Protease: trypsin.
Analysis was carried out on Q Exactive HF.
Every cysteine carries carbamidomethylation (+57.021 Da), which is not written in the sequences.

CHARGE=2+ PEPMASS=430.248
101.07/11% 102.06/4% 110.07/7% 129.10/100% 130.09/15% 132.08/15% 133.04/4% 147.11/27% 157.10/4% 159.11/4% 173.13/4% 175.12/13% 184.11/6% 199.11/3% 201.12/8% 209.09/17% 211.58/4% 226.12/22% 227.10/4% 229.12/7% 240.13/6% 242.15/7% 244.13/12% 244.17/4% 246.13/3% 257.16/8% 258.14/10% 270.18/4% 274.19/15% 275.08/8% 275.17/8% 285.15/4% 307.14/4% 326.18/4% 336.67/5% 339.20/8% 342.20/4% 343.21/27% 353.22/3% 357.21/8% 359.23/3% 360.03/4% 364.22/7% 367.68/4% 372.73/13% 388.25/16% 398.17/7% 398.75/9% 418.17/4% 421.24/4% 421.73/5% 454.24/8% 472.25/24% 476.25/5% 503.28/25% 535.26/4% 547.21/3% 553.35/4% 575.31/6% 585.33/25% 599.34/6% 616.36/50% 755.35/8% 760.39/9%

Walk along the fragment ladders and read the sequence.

The precursor is at m/z 430.248, its charge is 2+, and its neutral mass is 858.481 Da.

Series: y; read from: C-terminus; start: water plus a proton (19.018):
y1 147.11: +128.09 = K
y2 275.17: +128.06 = Q
y3 388.25: +113.08 = L/I
y4 503.28: +115.03 = D
y5 616.36: +113.08 = L/I
Step from the last y ion to MH+: 243.13 = tentatively D + K, or R + S, order unknown

b series from the N-terminal end, starting value H+ (1.007):
b2 244.13: +243.12 = tentatively D + K, or R + S, order unknown
b3 357.21: +113.08 = L/I

The steps fix <243.12>LDLQK, where a mass stands for residues that they leave open. Each L may be isoleucine.

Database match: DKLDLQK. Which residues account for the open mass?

DK accounts for the 243.12 gap (calc. 243.122).
The peptide's calculated mass is 858.481 Da.

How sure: 0.99
Fragment matches: immonium Q (101.07); y1-H2O (129.10); y1-NH3 (130.09); y1 (147.11); internal LD-CO (201.12); b2-H2O (226.12); b2-NH3 (227.10); internal LD (229.12); internal LQ (242.15); b2 (244.13); y2-H2O (257.16); y2-NH3 (258.14); y2 (275.17); b3-H2O (339.20); internal LDL (342.20); b3 (357.21); y6-NH3^2+ (364.22); y6^2+ (372.73); y3 (388.25); p-H2O^2+ (421.24); p-NH3^2+ (421.73); y4 (503.28); y5-NH3 (599.34); y5 (616.36)